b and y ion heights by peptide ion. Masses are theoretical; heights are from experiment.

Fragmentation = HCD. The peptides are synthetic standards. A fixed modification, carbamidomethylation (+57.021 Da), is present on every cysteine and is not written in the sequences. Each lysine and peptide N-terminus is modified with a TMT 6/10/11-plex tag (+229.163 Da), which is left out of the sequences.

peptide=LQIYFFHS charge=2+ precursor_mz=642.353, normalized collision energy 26
243.109 390 y2
343.254 40 b1
390.177 100 y3
537.246 30 y4
584.397 120 b3
589.832 410 b7 2+
700.309 20 y5
747.460 280 b4
894.529 559 b5
941.452 20 y7
1041.597 999 b6

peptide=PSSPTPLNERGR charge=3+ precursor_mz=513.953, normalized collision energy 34
175.119 196 y1
194.624 515 y3 2+
232.140 93 y2
259.146 31 y4 2+
316.167 51 y5 2+
372.709 21 y6 2+
388.242 72 y3
414.255 124 b2
421.236 515 y7 2+
501.287 999 b3
520.286 247 y9 2+
563.802 124 y10 2+
607.318 124 y11 2+
631.327 144 y5
654.859 93 b10 2+
683.370 288 b11 2+
699.387 711 b5
744.411 41 y6
841.464 175 y7
1152.610 72 b9

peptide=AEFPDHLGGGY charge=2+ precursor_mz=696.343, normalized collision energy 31
182.081 30 y1
239.103 30 y2
296.124 30 y3
301.207 30 b1
353.146 30 y4
430.250 120 b2
463.732 999 b6 2+
466.230 80 y5
520.274 170 b7 2+
548.785 200 b8 2+
577.318 300 b3
603.289 80 y6
605.806 130 b10 2+
674.371 20 b4
789.398 859 b5
815.368 40 y8
926.457 160 b6
962.437 10 y9

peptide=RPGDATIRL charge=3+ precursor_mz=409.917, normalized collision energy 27
132.102 70 y1
193.639 100 b1 2+
251.671 20 y4 2+
270.676 20 b3 2+
287.190 20 y5 2+
288.203 90 y2
328.190 999 b4 2+
363.708 80 b5 2+
386.271 40 b1
401.287 190 y3
414.232 400 b6 2+
421.740 50 y8 2+
470.774 220 b7 2+
502.335 240 y4
573.372 400 y5
688.399 40 y6
745.420 30 y7
827.457 20 b6
842.473 40 y8

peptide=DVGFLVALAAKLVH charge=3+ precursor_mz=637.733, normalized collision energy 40
156.077 659 y1
255.145 90 y2
345.197 120 b1
368.229 40 y3
398.766 10 y5 2+
434.284 10 y6 2+
444.266 70 b2
490.826 20 y7 2+
501.287 220 b3
526.345 10 y8 2+
648.355 819 b4
725.487 60 y4
734.466 30 y12 2+
761.440 999 b5
772.484 260 b11 2+
796.524 110 y5
829.026 110 b12 2+
860.508 310 b6
867.561 150 y6
878.560 30 b13 2+
931.545 280 b7
980.645 60 y7
1044.629 50 b8
1051.682 50 y8
1115.666 30 b9
1186.703 20 b10

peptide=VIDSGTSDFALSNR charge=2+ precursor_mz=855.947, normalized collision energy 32
175.119 300 y1
289.162 60 y2
329.239 979 b1
376.194 110 y3
442.323 370 b2
455.225 30 y8 2+
489.278 70 y4
557.350 999 b3
560.315 70 y5
644.382 120 b4
701.403 70 b5
707.383 919 y6
802.451 80 b6
822.410 40 y7
889.483 40 b7
909.442 50 y8
1004.510 539 b8
1010.490 40 y9
1067.512 100 y10
1151.578 90 b9
1154.544 549 y11
1222.615 140 b10
1269.571 200 y12
1335.699 70 b11
1382.655 300 y13
1422.731 20 b12
1536.774 60 b13

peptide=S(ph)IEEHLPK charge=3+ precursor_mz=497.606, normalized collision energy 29
237.168 70 y2 2+
293.710 20 y3 2+
362.239 20 y4 2+
376.276 60 y1
397.169 10 b1
426.761 20 y5 2+
453.202 819 b5 2+
473.328 999 y2
509.744 200 b6 2+
510.253 80 b2
586.413 70 y3
639.295 40 b3
768.338 110 b4
905.397 50 b5

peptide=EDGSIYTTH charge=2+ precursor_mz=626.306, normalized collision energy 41
156.077 999 y1
257.124 190 y2
358.172 50 y3
359.213 80 b1
474.240 250 b2
521.235 20 y4
531.261 120 b3
618.293 989 b4
731.377 669 b5
894.441 270 b6
995.488 60 b7

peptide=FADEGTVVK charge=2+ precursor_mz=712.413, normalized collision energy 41
376.276 819 y1
377.239 549 b1
448.276 260 b2
475.344 519 y2
563.303 999 b3
574.413 190 y3
675.460 100 y4
692.345 270 b4
732.482 240 y5
749.367 220 b5
850.414 519 b6
861.524 280 y6
949.483 310 b7
976.551 130 y7
1047.588 140 y8
1048.551 210 b8